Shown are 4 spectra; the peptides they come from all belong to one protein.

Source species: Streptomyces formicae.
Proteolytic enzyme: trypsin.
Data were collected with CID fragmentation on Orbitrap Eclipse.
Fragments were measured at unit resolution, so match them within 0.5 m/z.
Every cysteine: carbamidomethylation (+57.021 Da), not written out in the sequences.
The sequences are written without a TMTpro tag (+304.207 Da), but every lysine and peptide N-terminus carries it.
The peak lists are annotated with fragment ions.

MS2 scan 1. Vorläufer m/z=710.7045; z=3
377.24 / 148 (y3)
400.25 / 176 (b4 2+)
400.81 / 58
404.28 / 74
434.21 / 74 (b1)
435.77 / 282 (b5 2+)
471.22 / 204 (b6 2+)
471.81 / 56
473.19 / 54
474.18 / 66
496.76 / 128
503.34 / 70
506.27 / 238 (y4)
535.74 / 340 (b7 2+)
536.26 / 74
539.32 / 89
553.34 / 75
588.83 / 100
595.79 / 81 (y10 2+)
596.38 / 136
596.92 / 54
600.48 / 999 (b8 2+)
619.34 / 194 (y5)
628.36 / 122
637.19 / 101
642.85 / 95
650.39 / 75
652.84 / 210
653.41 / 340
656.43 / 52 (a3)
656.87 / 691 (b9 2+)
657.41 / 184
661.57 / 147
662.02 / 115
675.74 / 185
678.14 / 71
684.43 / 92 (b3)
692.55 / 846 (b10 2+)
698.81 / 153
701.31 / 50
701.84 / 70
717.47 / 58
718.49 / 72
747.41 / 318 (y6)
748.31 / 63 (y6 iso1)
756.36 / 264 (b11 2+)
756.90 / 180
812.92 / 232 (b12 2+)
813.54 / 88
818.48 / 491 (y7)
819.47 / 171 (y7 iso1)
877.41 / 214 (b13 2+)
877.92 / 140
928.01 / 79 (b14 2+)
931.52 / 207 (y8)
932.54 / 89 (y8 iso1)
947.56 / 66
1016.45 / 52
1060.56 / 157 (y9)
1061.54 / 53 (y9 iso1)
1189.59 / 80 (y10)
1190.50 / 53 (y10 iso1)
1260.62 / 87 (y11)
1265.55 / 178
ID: ELHDAAEELAQLETTR, probability 0.99

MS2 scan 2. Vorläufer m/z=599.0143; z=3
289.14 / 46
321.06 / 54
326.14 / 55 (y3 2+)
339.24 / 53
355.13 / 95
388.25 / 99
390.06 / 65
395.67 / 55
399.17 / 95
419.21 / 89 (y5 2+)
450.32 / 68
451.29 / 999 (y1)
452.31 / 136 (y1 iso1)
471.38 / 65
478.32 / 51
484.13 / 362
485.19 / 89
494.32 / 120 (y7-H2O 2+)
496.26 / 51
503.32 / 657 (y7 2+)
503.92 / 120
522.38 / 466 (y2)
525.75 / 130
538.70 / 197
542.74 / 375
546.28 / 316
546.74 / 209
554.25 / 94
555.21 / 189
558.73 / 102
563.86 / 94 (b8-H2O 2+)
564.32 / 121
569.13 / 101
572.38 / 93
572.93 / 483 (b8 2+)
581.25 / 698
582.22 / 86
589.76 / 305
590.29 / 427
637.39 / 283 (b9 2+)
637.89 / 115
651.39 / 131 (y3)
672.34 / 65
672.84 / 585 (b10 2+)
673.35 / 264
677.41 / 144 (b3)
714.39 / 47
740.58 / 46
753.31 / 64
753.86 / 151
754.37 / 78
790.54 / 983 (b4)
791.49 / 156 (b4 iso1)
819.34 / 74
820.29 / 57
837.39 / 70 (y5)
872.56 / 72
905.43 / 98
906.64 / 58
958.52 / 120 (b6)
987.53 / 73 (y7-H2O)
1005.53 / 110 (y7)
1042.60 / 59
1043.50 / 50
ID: LCVLPAGEEAK, probability 0.99

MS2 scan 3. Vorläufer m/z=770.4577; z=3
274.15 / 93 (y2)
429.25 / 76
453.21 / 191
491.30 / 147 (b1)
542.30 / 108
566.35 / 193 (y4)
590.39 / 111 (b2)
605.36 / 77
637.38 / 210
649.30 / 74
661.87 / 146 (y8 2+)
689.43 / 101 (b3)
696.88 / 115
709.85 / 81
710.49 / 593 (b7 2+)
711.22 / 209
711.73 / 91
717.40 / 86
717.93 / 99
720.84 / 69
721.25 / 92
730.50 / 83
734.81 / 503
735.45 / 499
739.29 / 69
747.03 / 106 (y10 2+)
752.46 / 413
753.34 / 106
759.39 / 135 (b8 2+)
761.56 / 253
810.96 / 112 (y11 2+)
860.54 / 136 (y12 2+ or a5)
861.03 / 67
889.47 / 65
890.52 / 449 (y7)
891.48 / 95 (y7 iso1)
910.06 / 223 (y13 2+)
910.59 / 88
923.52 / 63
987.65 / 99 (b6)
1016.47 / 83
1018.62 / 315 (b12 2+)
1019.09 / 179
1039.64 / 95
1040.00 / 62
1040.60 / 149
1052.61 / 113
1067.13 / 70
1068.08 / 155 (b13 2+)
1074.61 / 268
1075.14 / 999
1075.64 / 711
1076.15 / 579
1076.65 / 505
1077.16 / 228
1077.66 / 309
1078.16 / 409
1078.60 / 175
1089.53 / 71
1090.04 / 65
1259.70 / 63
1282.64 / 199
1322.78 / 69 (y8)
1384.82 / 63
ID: WVVQAVKPVQYEVR, probability 0.99

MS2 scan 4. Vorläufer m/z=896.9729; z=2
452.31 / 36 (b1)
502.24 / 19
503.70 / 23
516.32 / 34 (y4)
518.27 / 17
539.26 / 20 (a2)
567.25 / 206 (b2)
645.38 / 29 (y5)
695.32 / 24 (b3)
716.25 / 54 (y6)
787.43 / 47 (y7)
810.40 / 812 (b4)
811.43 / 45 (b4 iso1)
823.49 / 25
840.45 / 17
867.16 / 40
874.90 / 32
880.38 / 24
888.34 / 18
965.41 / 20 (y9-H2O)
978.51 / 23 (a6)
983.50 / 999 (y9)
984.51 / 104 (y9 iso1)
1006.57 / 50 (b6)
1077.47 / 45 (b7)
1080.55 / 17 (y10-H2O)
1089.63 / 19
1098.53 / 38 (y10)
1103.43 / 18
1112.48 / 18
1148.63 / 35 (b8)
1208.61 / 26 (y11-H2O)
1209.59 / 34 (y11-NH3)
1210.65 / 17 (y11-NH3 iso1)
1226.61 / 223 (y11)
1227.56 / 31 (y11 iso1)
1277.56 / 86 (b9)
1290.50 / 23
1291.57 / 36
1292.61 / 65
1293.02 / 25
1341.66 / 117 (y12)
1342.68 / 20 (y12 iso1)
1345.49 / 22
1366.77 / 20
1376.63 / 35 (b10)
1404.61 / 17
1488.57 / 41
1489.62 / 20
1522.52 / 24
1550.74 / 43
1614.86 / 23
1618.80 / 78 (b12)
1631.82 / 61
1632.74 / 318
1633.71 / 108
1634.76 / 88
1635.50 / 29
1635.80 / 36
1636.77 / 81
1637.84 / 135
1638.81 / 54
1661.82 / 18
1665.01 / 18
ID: FDQDPVAAEVLER, probability 0.99

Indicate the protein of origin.
2-epi-5-epi-valiolone synthase (KY5_0702, A0A291Q1V0).

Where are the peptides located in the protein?
WVVQAVKPVQYEVR (28-41), LCVLPAGEEAK (96-106), FDQDPVAAEVLER (247-259), ELHDAAEELAQLETTR (387-402).

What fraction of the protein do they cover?
Together they cover 54 out of 404 residues (13%).